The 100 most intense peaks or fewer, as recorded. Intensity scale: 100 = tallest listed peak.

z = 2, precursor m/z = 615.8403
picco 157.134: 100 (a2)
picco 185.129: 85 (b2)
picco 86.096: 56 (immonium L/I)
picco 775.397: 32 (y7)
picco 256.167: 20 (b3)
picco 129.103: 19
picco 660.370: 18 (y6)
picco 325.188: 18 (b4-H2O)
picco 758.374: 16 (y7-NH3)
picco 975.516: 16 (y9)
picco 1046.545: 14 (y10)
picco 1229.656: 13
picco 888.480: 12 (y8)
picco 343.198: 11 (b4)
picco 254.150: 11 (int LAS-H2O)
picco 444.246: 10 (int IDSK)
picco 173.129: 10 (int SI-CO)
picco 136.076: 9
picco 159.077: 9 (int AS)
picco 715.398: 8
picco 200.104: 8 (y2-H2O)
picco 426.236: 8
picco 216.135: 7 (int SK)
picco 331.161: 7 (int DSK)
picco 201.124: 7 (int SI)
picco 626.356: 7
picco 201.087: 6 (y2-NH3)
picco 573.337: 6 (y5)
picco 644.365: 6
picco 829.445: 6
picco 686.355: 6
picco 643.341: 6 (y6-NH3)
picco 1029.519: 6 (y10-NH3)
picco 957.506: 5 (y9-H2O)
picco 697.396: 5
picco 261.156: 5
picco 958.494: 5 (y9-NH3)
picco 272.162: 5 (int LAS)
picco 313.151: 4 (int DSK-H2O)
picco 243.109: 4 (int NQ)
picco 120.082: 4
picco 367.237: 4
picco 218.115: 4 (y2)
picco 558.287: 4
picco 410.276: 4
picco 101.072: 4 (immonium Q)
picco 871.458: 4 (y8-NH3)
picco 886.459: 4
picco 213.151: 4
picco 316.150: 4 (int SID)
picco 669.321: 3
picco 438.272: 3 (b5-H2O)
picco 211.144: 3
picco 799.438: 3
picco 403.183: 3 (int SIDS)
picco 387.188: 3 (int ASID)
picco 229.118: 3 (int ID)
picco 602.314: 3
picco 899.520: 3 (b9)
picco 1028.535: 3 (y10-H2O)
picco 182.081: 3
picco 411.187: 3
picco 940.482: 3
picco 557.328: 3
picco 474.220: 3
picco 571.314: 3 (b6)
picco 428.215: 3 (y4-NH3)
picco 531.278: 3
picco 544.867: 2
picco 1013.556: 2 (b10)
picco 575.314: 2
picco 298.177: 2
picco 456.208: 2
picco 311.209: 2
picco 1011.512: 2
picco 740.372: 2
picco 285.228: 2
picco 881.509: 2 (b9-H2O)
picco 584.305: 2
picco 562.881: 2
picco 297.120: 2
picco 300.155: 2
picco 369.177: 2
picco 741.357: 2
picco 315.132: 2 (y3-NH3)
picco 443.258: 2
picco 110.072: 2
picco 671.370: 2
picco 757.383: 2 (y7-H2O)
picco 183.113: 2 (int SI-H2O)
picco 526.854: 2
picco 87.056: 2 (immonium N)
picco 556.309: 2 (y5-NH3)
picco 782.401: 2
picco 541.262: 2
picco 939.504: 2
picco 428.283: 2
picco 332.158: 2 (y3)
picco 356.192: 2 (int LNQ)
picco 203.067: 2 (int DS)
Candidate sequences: {"ALASIDSKLNQA": "99%"}
Elemental formula: C52H91N15O19
Theoretical neutral mass: 1229.6616 Da
Precursor error: +3.6 ppm
Explained intensity: 75%
Cleavages seen: 8 of 11
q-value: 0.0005
Observed mass: 1229.666 Da

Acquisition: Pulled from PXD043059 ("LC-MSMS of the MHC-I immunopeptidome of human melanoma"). Sampled organism(s): Homo sapiens. Protease digestion: not performed. Tandem mass spectra were obtained on orbitrap.